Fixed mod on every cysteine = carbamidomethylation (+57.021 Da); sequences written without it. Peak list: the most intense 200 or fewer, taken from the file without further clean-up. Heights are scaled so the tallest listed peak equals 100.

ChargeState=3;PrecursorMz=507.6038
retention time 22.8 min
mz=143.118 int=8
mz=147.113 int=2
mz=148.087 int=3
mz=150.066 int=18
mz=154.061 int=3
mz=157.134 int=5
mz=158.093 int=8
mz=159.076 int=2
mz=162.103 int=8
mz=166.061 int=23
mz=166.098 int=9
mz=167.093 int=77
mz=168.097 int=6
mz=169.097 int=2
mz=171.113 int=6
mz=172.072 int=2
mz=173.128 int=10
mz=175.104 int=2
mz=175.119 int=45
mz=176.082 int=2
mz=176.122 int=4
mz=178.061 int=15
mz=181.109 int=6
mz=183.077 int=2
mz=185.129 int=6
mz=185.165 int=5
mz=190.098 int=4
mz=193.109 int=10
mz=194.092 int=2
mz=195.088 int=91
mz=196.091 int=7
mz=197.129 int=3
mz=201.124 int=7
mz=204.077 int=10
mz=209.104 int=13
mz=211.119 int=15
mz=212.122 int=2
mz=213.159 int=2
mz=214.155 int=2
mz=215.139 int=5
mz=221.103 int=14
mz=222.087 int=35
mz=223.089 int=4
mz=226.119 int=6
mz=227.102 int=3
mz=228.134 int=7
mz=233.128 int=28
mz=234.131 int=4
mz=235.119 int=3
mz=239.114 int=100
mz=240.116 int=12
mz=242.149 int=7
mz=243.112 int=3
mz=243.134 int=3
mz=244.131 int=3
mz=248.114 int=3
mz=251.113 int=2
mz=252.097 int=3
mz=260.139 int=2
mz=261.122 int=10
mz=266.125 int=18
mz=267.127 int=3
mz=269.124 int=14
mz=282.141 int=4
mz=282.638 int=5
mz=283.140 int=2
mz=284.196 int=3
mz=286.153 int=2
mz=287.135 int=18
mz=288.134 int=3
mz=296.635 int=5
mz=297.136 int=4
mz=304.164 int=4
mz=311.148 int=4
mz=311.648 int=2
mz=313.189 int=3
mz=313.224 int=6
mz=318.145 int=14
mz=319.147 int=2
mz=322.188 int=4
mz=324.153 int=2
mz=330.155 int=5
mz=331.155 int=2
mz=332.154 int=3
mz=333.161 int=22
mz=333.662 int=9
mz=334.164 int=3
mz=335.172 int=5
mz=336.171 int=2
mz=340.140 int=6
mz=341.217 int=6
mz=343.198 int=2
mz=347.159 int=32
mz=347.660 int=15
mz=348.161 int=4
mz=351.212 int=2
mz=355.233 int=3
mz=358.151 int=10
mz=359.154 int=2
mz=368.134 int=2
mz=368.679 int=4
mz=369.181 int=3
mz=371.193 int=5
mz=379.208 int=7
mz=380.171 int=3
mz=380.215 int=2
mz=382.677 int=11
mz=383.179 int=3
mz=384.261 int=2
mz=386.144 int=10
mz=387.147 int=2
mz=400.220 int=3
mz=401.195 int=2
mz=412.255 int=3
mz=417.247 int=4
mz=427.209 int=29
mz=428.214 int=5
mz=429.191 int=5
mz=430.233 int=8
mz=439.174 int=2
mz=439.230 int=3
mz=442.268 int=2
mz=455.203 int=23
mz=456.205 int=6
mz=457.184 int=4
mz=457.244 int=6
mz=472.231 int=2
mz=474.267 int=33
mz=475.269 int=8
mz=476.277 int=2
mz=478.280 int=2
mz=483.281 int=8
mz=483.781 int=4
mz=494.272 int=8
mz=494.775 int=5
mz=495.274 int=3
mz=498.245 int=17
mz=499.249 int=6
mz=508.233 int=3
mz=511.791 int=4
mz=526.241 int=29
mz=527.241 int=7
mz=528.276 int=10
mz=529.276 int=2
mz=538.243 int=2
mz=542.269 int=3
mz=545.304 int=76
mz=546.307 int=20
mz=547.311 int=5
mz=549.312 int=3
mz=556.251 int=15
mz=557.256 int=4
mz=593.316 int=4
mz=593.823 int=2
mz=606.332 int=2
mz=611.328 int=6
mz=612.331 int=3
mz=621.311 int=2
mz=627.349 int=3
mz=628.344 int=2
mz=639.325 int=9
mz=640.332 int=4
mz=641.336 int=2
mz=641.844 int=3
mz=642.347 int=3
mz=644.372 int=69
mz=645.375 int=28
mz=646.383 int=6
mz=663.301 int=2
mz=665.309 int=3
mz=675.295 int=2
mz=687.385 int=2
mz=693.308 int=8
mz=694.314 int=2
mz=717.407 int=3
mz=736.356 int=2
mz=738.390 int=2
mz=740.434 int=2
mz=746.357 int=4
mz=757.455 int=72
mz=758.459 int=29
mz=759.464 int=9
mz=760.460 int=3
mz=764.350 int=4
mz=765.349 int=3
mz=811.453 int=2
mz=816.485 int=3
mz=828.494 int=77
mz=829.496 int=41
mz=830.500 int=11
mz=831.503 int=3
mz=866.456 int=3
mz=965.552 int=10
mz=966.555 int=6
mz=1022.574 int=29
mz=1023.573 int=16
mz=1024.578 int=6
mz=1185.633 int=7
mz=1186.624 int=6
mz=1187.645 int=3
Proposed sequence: THPYGHALVAGIER
Confidence: 99%
Runners-up: -
Molecular formula: C68H105N21O19
Protein match: 60S ribosomal protein L27 (MMYC01_205423, A0A175W1R3)
Protein positions: 34-47
Protein's organism: Madurella mycetomatis
Residues whose order the peaks leave open: T1-H2
Annotation: 143.118: int VA-CO, 157.134: int AL-CO, 158.093: y1-NH3, 167.093: int GH-CO, 168.097: int GH-CO 13C, 171.113: int VA, 175.119: y1, 176.122: y1 13C, 181.109: int HA-CO, 185.129: int AL, 185.165: int LV-CO, 195.088: int GH, 196.091: int GH 13C, 209.104: int HA, 211.119: a2, 212.122: a2 13C, 213.159: int LV, 215.139: int IE-CO, 221.103: b2-H2O, 228.134: int VAG, 233.128: int PY-CO, 234.131: int PY-CO 13C, 235.119: int HP, 239.114: b2, 240.116: b2 13C, 242.149: int AGI, 243.134: int IE, 261.122: int PY, 266.125: int GHA, 267.127: int GHA 13C, 284.196: int ALV, 286.153: y2-H2O, 287.135: y2-NH3, 304.164: y2, 318.145: int PYG, 319.147: int PYG 13C, 322.188: int HAL, 341.217: int LVAG, 347.159: b6++, 347.660: b6++ 13C, 348.161: b6++ 13C2, 355.233: int ALVA, 358.151: int YGH, 359.154: int YGH 13C, 371.193: int AGIE, 379.208: int GHAL, 380.215: int GHAL 13C, 382.677: b7++, 383.179: b7++ 13C, 400.220: y3-NH3, 417.247: y3, 429.191: int YGHA, 455.203: int HPYG, 456.205: int HPYG 13C, 457.244: y4-NH3, 474.267: y4, 475.269: y4 13C, 483.281: y9++, 483.781: y9++ 13C, 511.791: y10++, 526.241: int PYGHA, 527.241: int PYGHA 13C, 528.276: y5-NH3, 529.276: y5-NH3 13C, 538.243: b5-H2O, 545.304: y5, 546.307: y5 13C, 547.311: y5 13C2, 556.251: b5, 557.256: b5 13C, 593.316: y11++, 593.823: y11++ 13C, 627.349: y6-NH3, 639.325: int PYGHAL, 640.332: int PYGHAL 13C, 641.336: int PYGHAL 13C2, 641.844: y12++, 642.347: y12++ 13C, 644.372: y6, 645.375: y6 13C, 646.383: y6 13C2, 675.295: b6-H2O, 693.308: b6, 694.314: b6 13C, 736.356: a7, 740.434: y7-NH3, 757.455: y7, 758.459: y7 13C, 759.464: y7 13C2, 764.350: b7, 765.349: b7 13C, 828.494: y8, 829.496: y8 13C, 830.500: y8 13C2, 831.503: y8 13C3, 965.552: y9, 966.555: y9 13C, 1022.574: y10, 1023.573: y10 13C, 1024.578: y10 13C2, 1185.633: y11

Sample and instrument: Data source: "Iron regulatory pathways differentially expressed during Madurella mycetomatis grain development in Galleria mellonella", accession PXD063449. Sample origin: Madurella mycetomatis. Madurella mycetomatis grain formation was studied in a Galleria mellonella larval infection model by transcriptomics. Enzyme: trypsin. Spectra were recorded on Q Exactive using HCD fragmentation.